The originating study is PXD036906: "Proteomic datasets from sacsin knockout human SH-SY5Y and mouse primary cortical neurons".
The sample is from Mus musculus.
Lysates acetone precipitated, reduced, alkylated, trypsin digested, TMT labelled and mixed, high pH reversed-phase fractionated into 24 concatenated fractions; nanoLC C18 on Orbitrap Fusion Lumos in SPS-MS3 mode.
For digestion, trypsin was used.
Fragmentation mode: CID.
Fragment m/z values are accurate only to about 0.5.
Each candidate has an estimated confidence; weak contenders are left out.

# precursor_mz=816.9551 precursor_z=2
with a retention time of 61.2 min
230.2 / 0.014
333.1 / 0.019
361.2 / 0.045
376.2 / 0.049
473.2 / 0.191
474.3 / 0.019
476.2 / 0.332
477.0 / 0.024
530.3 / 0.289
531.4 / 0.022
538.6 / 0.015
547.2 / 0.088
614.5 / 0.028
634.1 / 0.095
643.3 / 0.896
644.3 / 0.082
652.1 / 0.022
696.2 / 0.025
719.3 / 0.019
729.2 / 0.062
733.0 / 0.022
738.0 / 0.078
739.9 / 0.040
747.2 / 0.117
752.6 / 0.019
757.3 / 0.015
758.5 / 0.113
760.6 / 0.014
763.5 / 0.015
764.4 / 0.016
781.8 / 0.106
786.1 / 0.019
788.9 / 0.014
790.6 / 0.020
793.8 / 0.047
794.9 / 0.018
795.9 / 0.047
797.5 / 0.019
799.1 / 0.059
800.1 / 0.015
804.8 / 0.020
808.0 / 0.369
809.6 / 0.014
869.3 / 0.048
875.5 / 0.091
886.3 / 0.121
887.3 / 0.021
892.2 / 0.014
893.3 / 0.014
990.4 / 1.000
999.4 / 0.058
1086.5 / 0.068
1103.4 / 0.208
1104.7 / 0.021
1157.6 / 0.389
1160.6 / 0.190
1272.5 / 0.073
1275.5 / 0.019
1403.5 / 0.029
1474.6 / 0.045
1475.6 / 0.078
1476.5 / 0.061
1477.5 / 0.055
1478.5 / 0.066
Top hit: (tmt)-MDASIQDLGPK(tmt)
Assignment confidence: secure, 99%
PTMs: a TMT 6/10/11-plex tag on the N-terminus and a TMT 6/10/11-plex tag on K11
Molecular formula: C65[13C]8H123N15[15N]2O22S
Calculated mass: 1631.8958 Da
Intensity explained: 80%
Cleavages seen: 10 of 10
Residues whose order the peaks leave open: none
Peaks accounted for: 361.2 b1, 376.2 y1, 473.2 y2, 474.3 y2 13C, 476.2 b2, 477.0 b2 13C, 530.3 y3, 531.4 y3 13C, 547.2 b3, 634.1 b4, 643.3 y4, 644.3 y4 13C, 729.2 b5-H2O, 747.2 b5, 758.5 y5, 808.0 precursor-H2O^2, 869.3 y6-NH3, 875.5 b6, 886.3 y6, 887.3 y6 13C, 990.4 b7, 999.4 y7, 1103.4 b8, 1157.6 y9, 1160.6 b9, 1272.5 y10